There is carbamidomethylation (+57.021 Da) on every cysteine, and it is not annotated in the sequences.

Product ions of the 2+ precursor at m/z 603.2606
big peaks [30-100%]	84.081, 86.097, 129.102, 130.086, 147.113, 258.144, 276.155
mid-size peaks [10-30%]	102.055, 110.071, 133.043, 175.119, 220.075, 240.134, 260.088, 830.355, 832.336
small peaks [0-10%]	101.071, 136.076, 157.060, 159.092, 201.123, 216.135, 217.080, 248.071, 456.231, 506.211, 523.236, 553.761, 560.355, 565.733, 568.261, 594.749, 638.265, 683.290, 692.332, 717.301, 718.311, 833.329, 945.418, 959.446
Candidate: CSKFDYEEK - almost certain, 99%
Formula: C52H76N12O19S
Monoisotopic mass: 1204.5070 Da
Mass error: -0.3 ppm
Share of listed intensity explained: 66%
Bond coverage: 6 of 8
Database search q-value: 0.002
Order not fixed by the main ion series: C1-S2, Y6-E7
Peak labels:
129.102 → y1-H2O
84.081 → K-NH3 immonium
147.113 → y1
258.144 → y2-H2O
130.086 → y1-NH3
276.155 → y2
830.355 → y6
102.055 → E immonium
220.075 → a2
133.043 → a1
136.076 → Y immonium
638.265 → b5
568.261 → y4
683.290 → y5
594.749 → precursor-NH3++
523.236 → b4
248.071 → b2
506.211 → b4-NH3

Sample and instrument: organism=Dreissena polymorpha. Digestion protease: trypsin. MS/MS acquired on Q Exactive HF.